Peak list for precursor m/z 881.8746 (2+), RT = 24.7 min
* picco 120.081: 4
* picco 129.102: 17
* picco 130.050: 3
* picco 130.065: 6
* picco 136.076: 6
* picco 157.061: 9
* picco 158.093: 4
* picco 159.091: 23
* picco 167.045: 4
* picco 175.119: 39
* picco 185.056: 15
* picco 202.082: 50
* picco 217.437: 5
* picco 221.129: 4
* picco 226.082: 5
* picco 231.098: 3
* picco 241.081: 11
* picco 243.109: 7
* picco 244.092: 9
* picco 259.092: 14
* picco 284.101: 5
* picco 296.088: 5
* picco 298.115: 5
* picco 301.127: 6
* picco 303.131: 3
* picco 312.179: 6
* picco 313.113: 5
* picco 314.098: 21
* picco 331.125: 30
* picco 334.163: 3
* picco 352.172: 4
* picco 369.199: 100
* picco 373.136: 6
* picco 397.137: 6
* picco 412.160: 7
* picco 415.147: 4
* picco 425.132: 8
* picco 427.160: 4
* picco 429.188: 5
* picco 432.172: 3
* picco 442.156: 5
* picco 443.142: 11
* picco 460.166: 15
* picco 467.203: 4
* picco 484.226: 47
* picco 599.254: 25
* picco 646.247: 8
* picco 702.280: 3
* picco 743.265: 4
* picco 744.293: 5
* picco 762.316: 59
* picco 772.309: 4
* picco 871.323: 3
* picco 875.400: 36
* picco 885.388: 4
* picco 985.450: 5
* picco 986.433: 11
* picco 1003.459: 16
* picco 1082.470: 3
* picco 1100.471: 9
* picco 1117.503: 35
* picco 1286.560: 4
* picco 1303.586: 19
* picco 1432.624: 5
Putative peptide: SNEEWNQIYDDGHR
Confidence: 99%
Modified residues: none
Molecular formula: C74H103N23O28
Share of listed intensity explained: 85%
Backbone bonds with an ion: 12 of 13
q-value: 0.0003
From protein: Uncharacterized protein (AA0117_g10769, A0A177DVY5)
Neutral mass: 1761.735 Da
Matched peaks: immonium Y (136.076), y1-NH3 (158.093), immonium W (159.091), y1 (175.119), b2-NH3 (185.056), b2 (202.082), int(NE-H2O) (226.082), int(EE-CO) (231.098), int(EE-H2O) (241.081), int(NQ) (243.109), int(NE) (244.092), int(EE) (259.092), int(WN) (301.127), a3 (303.131), y2 (312.179), b3-H2O (313.113), b3-NH3 (314.098), b3 (331.125), y3-NH3 (352.172), y3 (369.199), int(NEE) (373.136), int(WNQ) (429.188), a4 (432.172), b4-H2O (442.156), b4-NH3 (443.142), b4 (460.166), y4-NH3 (467.203), y4 (484.226), y5 (599.254), b5 (646.247), b6-NH3 (743.265), y6 (762.316), b7-NH3 (871.323), y7 (875.400), y8-H2O (985.450), y8-NH3 (986.433), y8 (1003.459), y9-NH3 (1100.471), y9 (1117.503), y10-NH3 (1286.560), y10 (1303.586), y11 (1432.624)

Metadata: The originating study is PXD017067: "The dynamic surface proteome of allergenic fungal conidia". Recorded for this sample: organism: Alternaria alternata; material: resting conidia. Protease used: trypsin. The data come from Q Exactive.